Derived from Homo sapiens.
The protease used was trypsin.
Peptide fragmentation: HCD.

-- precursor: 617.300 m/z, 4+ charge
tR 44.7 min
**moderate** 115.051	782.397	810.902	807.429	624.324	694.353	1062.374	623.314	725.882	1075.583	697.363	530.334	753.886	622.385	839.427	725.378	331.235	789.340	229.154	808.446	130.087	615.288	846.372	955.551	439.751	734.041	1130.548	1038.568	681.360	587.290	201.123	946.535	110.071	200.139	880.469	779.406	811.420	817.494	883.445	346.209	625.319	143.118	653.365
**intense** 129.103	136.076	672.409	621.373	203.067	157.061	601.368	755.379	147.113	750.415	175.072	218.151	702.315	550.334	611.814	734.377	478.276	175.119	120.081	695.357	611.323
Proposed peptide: SDANRASSGGGGGGLM[Oxidation]EEMNKLLAK
ID confidence: near certain
Runners-up: none in contention
PTMs: oxidation on M16 | Elemental formula: C98H168N32O38S2 | Theoretical neutral mass: 2465.1639 Da | Bonds covered: 15 of 24 | Source protein: Ena/VASP-like protein (EVL, Q9UI08) | Residues: 253-277 | Neutral mass: 2465.171 Da | Order taken from the database: S1-D2, A3-A6, G13-L15, M19-L22
Assignments:
y1-18 129.103
b2 203.067
y23^3 755.379
y1 147.113
a2 175.072
y2 218.151
b7 702.315
y10^2 611.814
y15^2 782.397
y16^2 810.902
y13^2+i 725.882
y9 1075.583
y14^2 753.886
y17^2 839.427
y13^2 725.378
y3 331.235
b8 789.340
y1-17 130.087
b6 615.288
b9 846.372
a6 587.290
y2-17 201.123
y8 946.535
y2-18 200.139
y7 817.494